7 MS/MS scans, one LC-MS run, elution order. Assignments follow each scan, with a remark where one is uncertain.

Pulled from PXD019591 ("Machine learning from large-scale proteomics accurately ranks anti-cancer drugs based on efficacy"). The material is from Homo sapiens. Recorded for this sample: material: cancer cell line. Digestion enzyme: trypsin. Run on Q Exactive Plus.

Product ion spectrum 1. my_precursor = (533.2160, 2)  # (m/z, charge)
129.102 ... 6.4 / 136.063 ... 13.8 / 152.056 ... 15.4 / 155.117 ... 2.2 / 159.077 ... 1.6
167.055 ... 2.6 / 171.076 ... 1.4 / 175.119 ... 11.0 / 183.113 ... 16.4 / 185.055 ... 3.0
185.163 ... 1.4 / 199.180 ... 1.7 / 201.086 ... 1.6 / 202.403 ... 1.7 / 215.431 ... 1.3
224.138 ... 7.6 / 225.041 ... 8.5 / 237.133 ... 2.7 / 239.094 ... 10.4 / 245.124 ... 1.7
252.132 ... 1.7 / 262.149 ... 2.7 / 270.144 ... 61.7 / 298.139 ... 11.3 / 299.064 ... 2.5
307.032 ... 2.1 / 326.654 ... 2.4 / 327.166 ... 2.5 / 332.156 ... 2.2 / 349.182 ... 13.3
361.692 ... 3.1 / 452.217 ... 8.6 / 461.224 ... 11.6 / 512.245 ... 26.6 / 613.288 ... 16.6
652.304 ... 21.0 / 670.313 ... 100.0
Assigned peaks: int. GT at 159.077, y1 at 175.119, b2-H3PO4 at 185.055, y2-NH3 at 245.124, y2 at 262.149, b3-H3PO4 at 298.139, y6-H2O++ at 326.654, y3-NH3 at 332.156, y3 at 349.182, y4 at 512.245, y5 at 613.288, y6-H2O at 652.304, y6 at 670.313
Suggested sequence: DS[Phospho]LGTYSSR
Confidence in the match: 99%
Precursor mass error: -0.1 ppm
From protein: 182 kDa tankyrase-1-binding protein (TNKS1BP1, Q9C0C2)
Precursor neutral mass: 1064.417 Da
Order not shown by the fragments: D1-L3

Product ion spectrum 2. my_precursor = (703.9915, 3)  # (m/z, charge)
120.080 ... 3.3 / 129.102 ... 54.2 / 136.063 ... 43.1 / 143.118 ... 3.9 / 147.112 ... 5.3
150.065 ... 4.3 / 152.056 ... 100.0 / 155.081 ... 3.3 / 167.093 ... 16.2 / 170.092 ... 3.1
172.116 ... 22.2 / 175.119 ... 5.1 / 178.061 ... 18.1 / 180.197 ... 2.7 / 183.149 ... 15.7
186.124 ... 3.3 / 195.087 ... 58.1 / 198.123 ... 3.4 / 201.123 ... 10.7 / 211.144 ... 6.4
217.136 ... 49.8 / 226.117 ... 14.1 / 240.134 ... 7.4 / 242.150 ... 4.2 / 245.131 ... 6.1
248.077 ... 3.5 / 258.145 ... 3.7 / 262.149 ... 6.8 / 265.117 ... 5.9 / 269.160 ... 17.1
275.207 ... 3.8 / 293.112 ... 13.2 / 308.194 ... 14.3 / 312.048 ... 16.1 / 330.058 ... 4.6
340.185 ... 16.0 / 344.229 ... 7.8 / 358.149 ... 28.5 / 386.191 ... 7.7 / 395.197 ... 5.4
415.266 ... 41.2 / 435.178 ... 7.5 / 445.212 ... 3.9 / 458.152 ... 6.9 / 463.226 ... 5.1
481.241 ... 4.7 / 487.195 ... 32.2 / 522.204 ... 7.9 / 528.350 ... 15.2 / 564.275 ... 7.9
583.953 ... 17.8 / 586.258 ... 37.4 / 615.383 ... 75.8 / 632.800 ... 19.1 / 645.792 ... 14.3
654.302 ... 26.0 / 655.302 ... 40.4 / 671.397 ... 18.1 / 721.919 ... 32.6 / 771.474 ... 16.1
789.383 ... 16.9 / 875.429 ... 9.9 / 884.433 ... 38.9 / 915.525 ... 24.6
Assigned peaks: y1 at 175.119, a2 at 217.136, b2 at 245.131, y9-H2O++ at 386.191, y9++ at 395.197, y5-H2O at 445.212, y5 at 463.226, y11++ at 522.204, y6 at 564.275, y9 at 789.383, y20-H3PO4++ at 884.433
Suggested sequence: MIPLEKPGSGGSS[Phospho]PGATSGSGR
Confidence in the match: 65%
Next best: MIPLEKPGSGGS[Phospho]SPGATSGSGR (15%); MIPLEKPGS[Phospho]GGSSPGATSGSGR (5%)
The peaks do not settle the modification site.
From protein: Serine/threonine-protein kinase 17A (STK17A, Q9UEE5)
Precursor neutral mass: 2108.953 Da

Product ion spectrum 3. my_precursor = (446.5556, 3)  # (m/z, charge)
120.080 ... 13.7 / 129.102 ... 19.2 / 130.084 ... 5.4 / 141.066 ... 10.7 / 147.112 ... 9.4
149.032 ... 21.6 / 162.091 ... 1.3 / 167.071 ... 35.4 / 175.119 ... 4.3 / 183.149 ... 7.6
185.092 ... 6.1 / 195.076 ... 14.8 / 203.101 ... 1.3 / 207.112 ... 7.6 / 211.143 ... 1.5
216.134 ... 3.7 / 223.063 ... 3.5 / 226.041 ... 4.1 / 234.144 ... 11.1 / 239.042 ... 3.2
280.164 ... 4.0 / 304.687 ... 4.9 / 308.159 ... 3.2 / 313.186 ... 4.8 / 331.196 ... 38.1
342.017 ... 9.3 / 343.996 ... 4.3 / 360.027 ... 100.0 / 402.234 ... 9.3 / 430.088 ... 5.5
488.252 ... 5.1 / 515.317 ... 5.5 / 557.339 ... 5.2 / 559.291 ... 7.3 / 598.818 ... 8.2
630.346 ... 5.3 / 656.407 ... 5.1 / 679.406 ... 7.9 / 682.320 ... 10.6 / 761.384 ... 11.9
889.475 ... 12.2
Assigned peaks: y1-H2O at 129.102, y1-NH3 at 130.084, b2-H3PO4 at 141.066, y1 at 147.112, y2-H2O at 216.134, y2 at 234.144, b2 at 239.042, y3-H2O at 313.186, y3 at 331.196, y4 at 402.234, int. IKMD at 488.252, y5 at 515.317, y6 at 630.346, y7 at 761.384, y8 at 889.475
Suggested sequence: AS[Phospho]PIKMDLAPSK
Confidence in the match: 99%
Precursor mass error: -0.9 ppm
From protein: Microtubule-associated protein 4 (MAP4, P27816)
Precursor neutral mass: 1336.645 Da
Order not shown by the fragments: A1-S2, P3-I4

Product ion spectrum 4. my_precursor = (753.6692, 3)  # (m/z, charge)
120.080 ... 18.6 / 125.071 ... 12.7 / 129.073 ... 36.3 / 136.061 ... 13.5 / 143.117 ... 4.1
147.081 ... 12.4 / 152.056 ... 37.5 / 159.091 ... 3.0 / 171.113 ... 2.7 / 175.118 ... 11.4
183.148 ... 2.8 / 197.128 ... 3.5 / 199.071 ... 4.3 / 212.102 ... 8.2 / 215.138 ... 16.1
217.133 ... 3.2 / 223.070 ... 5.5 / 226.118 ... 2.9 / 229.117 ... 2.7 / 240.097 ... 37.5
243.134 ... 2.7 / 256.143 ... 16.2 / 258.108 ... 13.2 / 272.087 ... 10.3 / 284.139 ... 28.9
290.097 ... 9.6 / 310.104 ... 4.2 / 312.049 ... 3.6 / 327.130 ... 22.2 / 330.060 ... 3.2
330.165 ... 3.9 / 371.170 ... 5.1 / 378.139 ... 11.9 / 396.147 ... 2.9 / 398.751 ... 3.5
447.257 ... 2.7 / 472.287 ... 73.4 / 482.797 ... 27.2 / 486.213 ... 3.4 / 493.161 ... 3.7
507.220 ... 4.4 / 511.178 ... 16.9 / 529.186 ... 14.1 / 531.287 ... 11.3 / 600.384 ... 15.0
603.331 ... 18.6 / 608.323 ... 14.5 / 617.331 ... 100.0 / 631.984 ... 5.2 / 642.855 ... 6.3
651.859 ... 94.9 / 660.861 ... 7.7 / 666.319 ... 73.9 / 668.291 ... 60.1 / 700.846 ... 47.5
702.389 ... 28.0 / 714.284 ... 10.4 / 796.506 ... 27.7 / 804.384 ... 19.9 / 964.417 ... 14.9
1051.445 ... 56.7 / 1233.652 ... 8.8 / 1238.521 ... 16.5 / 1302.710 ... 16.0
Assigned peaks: y1 at 175.118, b2-H2O at 240.097, b2 at 258.108, int. SSD-H2O at 272.087, int. SSD at 290.097, b3-H2O at 327.130, int. DLT at 330.165, y7++ at 398.751, y4 at 472.287, y9-H3PO4++ at 482.797, b5-H2O at 529.186, y5 at 600.384, y13-H3PO4++ at 700.846, y7 at 796.506
Suggested sequence: EQSSDLTPS[Phospho]GDVS[Phospho]PVKPLSR
Confidence in the match: 40%
Next best: EQSSDLT[Phospho]PSGDVS[Phospho]PVKPLSR (35%); EQS[Phospho]SDLTPSGDVS[Phospho]PVKPLSR (5%); EQSS[Phospho]DLTPSGDVS[Phospho]PVKPLSR (5%)
The peaks do not settle the modification site.
From protein: Microprocessor complex subunit DGCR8 (DGCR8, Q8WYQ5)
Precursor neutral mass: 2257.986 Da

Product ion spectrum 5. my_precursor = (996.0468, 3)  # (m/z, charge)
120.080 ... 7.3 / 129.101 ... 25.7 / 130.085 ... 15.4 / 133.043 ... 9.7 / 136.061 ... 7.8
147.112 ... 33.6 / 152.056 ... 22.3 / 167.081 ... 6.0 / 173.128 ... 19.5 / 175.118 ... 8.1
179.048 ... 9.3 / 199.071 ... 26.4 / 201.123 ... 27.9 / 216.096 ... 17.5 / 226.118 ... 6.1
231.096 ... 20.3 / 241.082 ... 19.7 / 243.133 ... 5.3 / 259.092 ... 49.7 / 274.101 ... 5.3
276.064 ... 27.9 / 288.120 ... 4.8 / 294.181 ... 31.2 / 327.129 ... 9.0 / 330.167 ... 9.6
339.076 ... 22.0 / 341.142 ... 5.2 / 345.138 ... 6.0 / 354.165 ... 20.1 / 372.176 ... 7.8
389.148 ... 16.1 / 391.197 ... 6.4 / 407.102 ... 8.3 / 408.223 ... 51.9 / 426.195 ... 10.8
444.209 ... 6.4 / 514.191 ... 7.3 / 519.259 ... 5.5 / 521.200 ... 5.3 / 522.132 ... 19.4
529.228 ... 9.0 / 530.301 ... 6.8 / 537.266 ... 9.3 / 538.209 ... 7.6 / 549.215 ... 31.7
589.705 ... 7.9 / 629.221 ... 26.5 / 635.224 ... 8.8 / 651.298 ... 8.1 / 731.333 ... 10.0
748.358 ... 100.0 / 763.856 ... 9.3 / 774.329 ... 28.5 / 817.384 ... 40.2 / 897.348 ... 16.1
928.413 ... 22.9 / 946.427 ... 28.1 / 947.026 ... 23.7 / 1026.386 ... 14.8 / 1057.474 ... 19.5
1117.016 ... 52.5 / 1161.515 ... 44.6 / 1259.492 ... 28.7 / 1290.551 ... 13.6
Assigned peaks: imm(F) at 120.080, y1-H2O at 129.101, y1-NH3 at 130.085, imm(C(cam)) at 133.043, y1 at 147.112, int. SL-CO at 173.128, int. SL at 201.123, int. SQ at 216.096, a2 at 231.096, b2-H2O at 241.082, int. EI at 243.133, b2 at 259.092, int. C[Carbamidomethyl]D at 276.064, int. SEA at 288.120, y2 at 294.181, int. ESQ-H2O at 327.129, int. SLE at 330.167, int. PNE at 341.142, int. ESQ at 345.138, b3-H2O at 354.165, b3 at 372.176, int. IC[Carbamidomethyl]D at 389.148, y3-NH3 at 391.197, int. C[Carbamidomethyl]DM at 407.102, y3 at 408.223, b4-H2O at 514.191, y4-H2O at 519.259, int. C[Carbamidomethyl]DMD at 522.132, y4 at 537.266, b5-H2O at 629.221, y6-NH3 at 731.333, y6 at 748.358, y7-H3PO4 at 817.384, y7-H2O at 897.348, y8-H3PO4 at 946.427, y8-H2O at 1026.386, y10-H3PO4 at 1161.515, y10 at 1259.492, y11-H3PO4 at 1290.551
Suggested sequence: EEIC[Carbamidomethyl]DMDSSEAMSLESQES[Phospho]PNENFK
Confidence in the match: 99%
Precursor mass error: -1.8 ppm
From protein: Telomere-associated protein RIF1 (RIF1, Q5UIP0)
Precursor neutral mass: 2985.119 Da
Order not shown by the fragments: C4-E15, S16-S19, P20-N21

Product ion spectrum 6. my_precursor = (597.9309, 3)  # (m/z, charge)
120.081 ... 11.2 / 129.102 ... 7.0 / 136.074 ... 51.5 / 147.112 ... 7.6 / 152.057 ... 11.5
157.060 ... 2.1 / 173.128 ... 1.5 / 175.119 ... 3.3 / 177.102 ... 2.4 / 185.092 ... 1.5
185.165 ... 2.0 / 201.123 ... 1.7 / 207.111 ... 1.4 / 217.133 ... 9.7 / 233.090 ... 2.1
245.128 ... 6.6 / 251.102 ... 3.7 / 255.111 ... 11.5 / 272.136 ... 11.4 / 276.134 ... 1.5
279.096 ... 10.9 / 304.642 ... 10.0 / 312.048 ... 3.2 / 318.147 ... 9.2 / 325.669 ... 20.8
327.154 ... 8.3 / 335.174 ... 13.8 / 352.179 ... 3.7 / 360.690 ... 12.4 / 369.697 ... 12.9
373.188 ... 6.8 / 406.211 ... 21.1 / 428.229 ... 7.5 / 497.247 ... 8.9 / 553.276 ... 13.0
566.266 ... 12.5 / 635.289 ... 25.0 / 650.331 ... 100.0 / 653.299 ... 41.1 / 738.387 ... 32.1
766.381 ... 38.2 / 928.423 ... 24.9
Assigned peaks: imm(F) at 120.081, y1-H2O at 129.102, imm(Y) at 136.074, y1 at 147.112, int. SI-CO at 173.128, int. SI at 201.123, int. PF-CO at 217.133, int. PF at 245.128, int. YD-CO at 251.102, b2-NH3 at 255.111, b2 at 272.136, int. FAG at 276.134, int. YD at 279.096, y3-NH3 at 318.147, y6++ at 325.669, b6-H3PO4++ at 327.154, y3 at 335.174, int. PFAG at 373.188, y4 at 406.211, b4 at 497.247, y5 at 553.276, b5-H3PO4 at 566.266, y6 at 650.331, b6-H3PO4 at 653.299, b7-H3PO4 at 766.381, y8 at 928.423
Suggested sequence: DRPQS[Phospho]SIYDPFAGMK
Confidence in the match: 75%
Next best: DRPQSS[Phospho]IYDPFAGMK (25%)
The peaks do not settle the modification site.
From protein: Phosphoinositide 3-kinase adapter protein 1 (PIK3AP1, Q6ZUJ8)
Precursor neutral mass: 1790.771 Da

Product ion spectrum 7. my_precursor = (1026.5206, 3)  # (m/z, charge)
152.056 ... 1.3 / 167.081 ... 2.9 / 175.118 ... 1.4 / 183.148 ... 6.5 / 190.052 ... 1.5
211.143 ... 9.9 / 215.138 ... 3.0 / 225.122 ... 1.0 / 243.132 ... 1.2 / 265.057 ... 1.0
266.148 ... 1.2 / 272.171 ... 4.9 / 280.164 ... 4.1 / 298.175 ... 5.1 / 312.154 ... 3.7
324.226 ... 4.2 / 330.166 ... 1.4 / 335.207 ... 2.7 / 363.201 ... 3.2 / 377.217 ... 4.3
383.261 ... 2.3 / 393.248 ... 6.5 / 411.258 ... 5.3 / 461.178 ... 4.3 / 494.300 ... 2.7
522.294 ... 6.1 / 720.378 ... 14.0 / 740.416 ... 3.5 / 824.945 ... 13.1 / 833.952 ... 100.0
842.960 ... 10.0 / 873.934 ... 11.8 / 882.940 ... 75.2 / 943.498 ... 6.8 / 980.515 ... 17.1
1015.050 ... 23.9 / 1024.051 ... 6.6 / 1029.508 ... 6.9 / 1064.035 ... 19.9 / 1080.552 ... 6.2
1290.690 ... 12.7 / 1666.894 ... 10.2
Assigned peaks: y1 at 175.118, int. PL-CO at 183.148, int. PL at 211.143, a2 at 215.138, b2-H2O at 225.122, b2 at 243.132, int. PS[Phospho] at 265.057, y2 at 272.171, int. LSP-H2O at 280.164, int. LSP at 298.175, b3-H2O at 312.154, int. PLI at 324.226, b3 at 330.166, y6-NH3++ at 363.201, int. LSPL at 411.258, int. PS[Phospho]PV at 461.178, b5-H2O at 522.294, b7 at 740.416, y15-H3PO4++ at 833.952, y15-H2O++ at 873.934, y15++ at 882.940, y8 at 943.498, y19-H3PO4++ at 1064.035, y9 at 1080.552, y11 at 1290.690, y15-H3PO4 at 1666.894
Suggested sequence: ELSPLISLPS[Phospho]PVPPLS[Phospho]PIHSNQQTLPR
Confidence in the match: 85%
Precursor mass error: +0.0 ppm
From protein: AF4/FMR2 family member 1 (AFF1, P51825)
Precursor neutral mass: 3076.540 Da
Order not shown by the fragments: E1-L2, P4-S7, L8-V12, P13-S16, P17-I18, S20-L25